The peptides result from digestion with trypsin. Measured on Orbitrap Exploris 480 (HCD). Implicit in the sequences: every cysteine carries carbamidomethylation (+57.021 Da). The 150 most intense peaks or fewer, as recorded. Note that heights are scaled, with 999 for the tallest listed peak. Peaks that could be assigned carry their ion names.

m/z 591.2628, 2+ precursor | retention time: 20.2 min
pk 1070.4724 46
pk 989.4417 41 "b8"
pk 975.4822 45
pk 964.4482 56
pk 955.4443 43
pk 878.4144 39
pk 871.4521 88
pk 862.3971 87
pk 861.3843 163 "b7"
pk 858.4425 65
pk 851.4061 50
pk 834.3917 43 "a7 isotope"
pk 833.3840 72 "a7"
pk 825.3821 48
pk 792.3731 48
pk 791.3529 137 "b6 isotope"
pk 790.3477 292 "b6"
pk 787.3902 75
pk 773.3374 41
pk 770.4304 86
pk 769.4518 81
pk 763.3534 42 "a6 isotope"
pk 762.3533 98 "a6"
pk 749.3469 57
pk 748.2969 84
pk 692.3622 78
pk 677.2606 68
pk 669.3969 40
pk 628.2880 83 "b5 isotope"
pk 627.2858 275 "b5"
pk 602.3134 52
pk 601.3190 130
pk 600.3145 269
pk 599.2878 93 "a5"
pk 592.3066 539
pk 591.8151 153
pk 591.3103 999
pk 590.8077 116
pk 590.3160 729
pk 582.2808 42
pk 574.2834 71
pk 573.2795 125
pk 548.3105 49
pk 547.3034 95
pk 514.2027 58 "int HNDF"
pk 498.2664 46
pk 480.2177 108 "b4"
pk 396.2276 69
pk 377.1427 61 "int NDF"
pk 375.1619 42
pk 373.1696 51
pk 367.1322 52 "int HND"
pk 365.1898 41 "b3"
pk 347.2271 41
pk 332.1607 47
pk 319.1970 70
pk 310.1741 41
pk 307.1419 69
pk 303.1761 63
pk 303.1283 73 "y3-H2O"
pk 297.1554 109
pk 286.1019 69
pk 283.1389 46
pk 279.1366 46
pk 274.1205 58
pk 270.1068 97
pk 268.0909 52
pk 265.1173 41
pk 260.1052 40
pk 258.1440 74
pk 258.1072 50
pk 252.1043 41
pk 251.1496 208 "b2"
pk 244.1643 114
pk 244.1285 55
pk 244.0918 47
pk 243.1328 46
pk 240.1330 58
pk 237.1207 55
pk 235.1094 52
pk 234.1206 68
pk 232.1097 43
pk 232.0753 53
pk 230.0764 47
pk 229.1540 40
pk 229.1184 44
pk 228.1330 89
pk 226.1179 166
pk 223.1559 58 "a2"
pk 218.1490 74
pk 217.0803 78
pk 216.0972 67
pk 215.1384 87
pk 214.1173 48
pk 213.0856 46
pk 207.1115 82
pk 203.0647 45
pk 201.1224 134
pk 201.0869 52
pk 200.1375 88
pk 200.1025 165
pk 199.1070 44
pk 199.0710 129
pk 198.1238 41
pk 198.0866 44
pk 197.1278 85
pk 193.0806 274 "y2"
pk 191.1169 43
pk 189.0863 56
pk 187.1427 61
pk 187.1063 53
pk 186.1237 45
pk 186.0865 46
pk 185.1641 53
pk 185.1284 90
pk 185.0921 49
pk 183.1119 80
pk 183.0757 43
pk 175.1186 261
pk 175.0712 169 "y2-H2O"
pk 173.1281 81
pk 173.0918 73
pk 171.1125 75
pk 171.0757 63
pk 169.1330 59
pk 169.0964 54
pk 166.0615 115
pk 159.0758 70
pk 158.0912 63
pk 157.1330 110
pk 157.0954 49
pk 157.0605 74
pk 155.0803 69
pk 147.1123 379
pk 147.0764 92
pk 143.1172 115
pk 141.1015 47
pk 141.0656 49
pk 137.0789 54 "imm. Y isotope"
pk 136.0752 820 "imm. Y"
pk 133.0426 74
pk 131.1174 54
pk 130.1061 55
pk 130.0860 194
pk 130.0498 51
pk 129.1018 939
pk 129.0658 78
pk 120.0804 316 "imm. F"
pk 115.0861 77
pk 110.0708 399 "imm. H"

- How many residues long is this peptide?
  The peptide has 10 residues.

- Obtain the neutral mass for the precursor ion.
  Neutral mass = 2 × (m/z − 1.00728) = 1180.511 Da.

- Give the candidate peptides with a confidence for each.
    IHNDFYAQSS - 99%

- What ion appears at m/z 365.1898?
  m/z 365.1898, ion b3, the first 3 residues (IHN), charge 1+.

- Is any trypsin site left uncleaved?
  It has none.